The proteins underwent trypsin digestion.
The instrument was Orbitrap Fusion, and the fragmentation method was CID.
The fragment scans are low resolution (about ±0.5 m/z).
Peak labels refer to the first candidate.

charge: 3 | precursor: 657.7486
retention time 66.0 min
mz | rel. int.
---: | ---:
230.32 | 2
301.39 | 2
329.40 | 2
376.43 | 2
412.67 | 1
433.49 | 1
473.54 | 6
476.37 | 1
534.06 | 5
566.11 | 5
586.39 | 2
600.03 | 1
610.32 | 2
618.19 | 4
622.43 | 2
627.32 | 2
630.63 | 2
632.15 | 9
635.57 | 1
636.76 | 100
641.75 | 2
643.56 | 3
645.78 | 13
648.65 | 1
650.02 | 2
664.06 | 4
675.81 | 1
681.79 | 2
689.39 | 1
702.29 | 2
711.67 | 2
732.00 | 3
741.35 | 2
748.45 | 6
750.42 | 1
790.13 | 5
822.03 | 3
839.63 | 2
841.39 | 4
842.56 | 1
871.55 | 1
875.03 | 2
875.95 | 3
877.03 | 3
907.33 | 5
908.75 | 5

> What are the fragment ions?
645.78,y4
566.11,b6^2
664.06,b8^2
643.56,y8^2
822.03,y11^2

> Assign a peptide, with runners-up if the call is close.
[TMT6plex]-VM[Oxidation]PLSK[TMT6plex]PVPATK[TMT6plex] [0.99]